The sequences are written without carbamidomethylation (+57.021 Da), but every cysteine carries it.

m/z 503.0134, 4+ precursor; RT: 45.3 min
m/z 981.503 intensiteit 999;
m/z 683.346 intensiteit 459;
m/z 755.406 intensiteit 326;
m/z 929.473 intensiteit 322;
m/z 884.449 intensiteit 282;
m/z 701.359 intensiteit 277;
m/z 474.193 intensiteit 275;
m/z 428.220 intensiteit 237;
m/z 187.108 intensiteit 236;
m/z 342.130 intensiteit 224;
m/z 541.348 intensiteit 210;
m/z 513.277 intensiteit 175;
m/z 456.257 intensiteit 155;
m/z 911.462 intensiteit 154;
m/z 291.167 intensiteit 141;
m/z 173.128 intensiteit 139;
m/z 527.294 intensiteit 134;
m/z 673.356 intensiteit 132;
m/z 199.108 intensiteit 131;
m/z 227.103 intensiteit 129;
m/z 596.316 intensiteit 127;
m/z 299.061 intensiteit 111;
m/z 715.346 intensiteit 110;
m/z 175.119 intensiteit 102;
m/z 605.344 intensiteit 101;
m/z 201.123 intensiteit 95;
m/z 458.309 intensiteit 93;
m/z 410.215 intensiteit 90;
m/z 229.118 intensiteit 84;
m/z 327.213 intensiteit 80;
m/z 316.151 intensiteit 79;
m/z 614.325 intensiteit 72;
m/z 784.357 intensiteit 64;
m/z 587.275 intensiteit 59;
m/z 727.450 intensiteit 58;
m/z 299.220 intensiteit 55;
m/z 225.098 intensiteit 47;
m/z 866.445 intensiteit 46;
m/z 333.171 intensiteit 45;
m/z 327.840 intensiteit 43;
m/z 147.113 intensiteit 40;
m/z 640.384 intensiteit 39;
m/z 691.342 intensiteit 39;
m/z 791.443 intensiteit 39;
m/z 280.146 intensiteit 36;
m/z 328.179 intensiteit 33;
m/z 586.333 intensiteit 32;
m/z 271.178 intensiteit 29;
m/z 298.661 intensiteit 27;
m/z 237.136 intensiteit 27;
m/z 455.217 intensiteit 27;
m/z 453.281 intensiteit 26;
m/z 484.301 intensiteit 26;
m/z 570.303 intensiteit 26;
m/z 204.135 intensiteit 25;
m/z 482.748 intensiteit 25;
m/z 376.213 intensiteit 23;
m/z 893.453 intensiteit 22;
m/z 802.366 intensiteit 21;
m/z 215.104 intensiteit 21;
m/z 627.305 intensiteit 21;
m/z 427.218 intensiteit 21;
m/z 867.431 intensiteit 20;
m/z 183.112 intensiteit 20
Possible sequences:
* RGIEGTSLDVPEDIVHSGK, probability 99%
Formula: C85H141N25O31
Calculated mass: 2008.0225 Da
Bonds covered: 14 of 18
Observed mass: 2008.024 Da
Order not fixed by the main ion series: R1-I3, L8-D9, V15-H16
Annotated peaks:
147.113	y1
204.135	y2
291.167	y3
527.294	y5
640.384	y6
755.406	y7
884.449	y8
981.503	y9
327.840	y9³⁺
327.213	b3
456.257	b4
513.277	b5
614.325	b6
701.359	b7
929.473	b9
187.108	y2-NH3
410.215	y4-H2O
866.445	y8-H2O
867.431	y8-NH3
596.316	b6-H2O
298.661	b6-H2O²⁺
683.346	b7-H2O
911.462	b9-H2O
299.220	a3
586.333	a6
173.128	int. SL-CO
183.112	int. SL-H2O
199.108	int. PE-CO
201.123	int. SL
215.104	int. DV
225.098	int. HS
227.103	int. PE
229.118	int. LD
237.136	int. VH
316.151	int. SLD
342.130	int. PED
455.217	int. PEDI
691.342	int. PEDIVH

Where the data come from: Runs appear to be phosphoproteomic analyses (HAMMOC phosphopeptide enrichment) of Klebsiella pneumoniae and a magA-related sample. Cleaved with trypsin.